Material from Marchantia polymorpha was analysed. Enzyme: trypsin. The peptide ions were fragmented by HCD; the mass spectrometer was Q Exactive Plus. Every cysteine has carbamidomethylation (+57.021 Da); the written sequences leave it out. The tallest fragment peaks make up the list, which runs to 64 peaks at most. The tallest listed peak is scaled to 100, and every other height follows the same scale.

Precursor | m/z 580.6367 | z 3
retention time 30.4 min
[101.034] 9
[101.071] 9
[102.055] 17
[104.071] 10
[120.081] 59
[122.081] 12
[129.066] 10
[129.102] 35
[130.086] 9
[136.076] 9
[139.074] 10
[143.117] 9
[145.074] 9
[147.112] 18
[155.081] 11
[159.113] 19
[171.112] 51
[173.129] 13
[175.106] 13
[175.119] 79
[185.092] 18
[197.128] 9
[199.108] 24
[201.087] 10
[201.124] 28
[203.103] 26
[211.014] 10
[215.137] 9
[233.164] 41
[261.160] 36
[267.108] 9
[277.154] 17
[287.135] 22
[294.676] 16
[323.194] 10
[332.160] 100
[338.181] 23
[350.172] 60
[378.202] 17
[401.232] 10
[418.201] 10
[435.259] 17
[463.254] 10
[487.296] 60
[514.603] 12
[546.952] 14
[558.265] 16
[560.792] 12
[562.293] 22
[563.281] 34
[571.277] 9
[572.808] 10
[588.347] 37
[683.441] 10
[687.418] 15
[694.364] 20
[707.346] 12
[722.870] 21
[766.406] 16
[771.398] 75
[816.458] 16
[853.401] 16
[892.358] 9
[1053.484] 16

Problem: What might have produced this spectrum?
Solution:
#1 TPPGPGTSTGAEVTPSRK (prob. 99%)

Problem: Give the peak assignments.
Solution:
- 102.06: immonium E
- 129.10: y1-H2O
- 130.09: y1-NH3
- 147.11: y1
- 171.11: a2
- 199.11: b2
- 294.68: y5++
- 487.30: y4
- 514.60: y16+++
- 546.95: y17+++
- 588.35: y5
- 687.42: y6
- 694.36: y14++
- 722.87: y15++
- 771.40: y16++
- 816.46: y7
- 853.40: b10
- 1053.48: b12